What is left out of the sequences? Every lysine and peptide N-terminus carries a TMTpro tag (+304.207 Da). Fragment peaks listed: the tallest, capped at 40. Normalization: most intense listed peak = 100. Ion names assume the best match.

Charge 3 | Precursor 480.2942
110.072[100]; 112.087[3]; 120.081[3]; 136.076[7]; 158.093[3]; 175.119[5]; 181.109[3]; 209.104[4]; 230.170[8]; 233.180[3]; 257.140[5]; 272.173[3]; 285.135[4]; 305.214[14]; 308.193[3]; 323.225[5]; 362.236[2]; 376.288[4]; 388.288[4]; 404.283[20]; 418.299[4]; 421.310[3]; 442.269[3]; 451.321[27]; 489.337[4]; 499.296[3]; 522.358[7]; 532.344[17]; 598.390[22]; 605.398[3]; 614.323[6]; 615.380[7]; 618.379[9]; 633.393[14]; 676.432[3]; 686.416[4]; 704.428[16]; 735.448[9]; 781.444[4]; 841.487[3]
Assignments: {"immonium H": 110.072, "immonium F": 120.081, "AH-CO internal": 181.109, "AH internal": 209.104, "HF-CO internal": 257.140, "HF internal": 285.135, "tag ion": 305.214, "a1": 376.288, "b1": 404.283, "y1": 451.321, "b2": 532.344, "y2": 598.390, "a3": 605.398, "b3-H2O": 615.380, "b3": 633.393, "a4": 676.432, "b4-H2O": 686.416, "b4": 704.428, "y3": 735.448, "b5": 841.487}
Possible identities:
- VQTAHFK (almost certain)
Error: +1.3 ppm; Explained intensity: 76%; Bonds covered: 6 of 6; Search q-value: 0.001; Protein: Complement component C8 alpha chain (C8A, P07357); Order not shown by the fragments: none

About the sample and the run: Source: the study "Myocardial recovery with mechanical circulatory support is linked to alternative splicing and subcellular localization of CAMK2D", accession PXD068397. The sample was obtained from Homo sapiens. The study seeks molecular signatures of myocardial recovery (reverse remodeling) after left ventricular assist device support in heart failure. Paired pre- and post-LVAD myocardial samples from responders and non-responders, plus non-failing control hearts, were profiled by RNA-seq and TMT proteomics and phosphoproteomics, with follow-up in rodent cardiomyocytes and engineered heart tissues. Protease: trypsin. What were the spectra measured on? Q Exactive HF-X. These are deconvoluted peaks, so an ion of higher charge, the precursor included, can appear at its 1+ m/z.